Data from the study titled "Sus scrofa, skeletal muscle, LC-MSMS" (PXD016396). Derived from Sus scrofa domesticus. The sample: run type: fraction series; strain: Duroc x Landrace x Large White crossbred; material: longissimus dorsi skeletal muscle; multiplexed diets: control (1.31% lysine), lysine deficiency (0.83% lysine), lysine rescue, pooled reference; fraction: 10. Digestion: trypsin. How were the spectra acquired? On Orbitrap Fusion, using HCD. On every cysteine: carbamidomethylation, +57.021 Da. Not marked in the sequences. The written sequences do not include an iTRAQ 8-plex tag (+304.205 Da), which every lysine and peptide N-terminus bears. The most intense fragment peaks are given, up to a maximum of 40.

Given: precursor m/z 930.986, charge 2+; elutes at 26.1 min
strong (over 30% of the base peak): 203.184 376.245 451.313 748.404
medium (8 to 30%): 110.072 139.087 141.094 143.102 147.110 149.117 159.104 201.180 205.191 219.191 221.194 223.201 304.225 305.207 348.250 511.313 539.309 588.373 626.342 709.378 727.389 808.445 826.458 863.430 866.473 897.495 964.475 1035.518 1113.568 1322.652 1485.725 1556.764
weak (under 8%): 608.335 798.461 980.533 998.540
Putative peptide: AYSTVATN[Deamidated]CHK
Match probability: 99%
PTMs: deamidation on N8
Chemical formula: C66[13C]14H129N21[15N]2O25S
Theoretical neutral mass: 1859.9661 Da
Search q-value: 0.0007
Neutral mass: 1859.957 Da
What each peak is:
451.313,y1
588.373,y2
748.404,y3
863.430,y4
964.475,y5
1035.518,y6
1322.652,y9
1485.725,y10
376.245,b1
539.309,b2
626.342,b3
727.389,b4
826.458,b5
897.495,b6
998.540,b7
1113.568,b8
608.335,b3-H2O
709.378,b4-H2O
808.445,b5-H2O
980.533,b7-H2O
348.250,a1
511.313,a2
798.461,a5
110.072,Imm-H